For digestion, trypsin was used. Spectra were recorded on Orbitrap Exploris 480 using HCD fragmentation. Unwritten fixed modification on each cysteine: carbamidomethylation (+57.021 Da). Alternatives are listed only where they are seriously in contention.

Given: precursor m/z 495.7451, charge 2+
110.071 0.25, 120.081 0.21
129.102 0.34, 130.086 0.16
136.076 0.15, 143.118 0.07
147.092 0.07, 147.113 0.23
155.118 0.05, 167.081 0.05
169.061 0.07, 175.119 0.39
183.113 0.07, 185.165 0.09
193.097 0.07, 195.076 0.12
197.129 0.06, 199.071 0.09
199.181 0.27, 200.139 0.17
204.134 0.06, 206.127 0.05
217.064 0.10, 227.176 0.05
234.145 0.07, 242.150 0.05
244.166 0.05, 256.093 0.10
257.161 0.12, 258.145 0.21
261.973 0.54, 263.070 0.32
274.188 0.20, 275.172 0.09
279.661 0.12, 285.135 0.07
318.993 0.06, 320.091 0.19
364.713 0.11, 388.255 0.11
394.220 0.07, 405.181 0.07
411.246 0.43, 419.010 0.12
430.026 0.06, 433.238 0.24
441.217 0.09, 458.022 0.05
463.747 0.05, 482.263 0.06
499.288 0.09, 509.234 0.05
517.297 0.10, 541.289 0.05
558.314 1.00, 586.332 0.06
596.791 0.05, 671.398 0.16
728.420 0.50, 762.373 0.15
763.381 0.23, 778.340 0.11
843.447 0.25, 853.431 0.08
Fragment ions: 175.119: y1; 274.188: y2; 411.246: y3; 558.314: y4; 279.661: y4++; 671.398: y5; 728.420: y6; 364.713: y6++; 843.447: y7; 263.070: b2; 320.091: b3; 257.161: y2-NH3; 394.220: y3-NH3; 541.289: y4-NH3; 199.071: b2-CH4SO; 256.093: b3-CH4SO; 463.747: precursor-CH4SO++; 285.135: internal FH; 110.071: imm. H; 120.081: imm. F
Potential peptides:
- M[Oxidation]DGIFHVR - near certain
Modified residues: oxidation on M1
Explained intensity: 48%
Bond coverage: 7 of 7
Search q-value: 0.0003
Residues the ladder does not order: none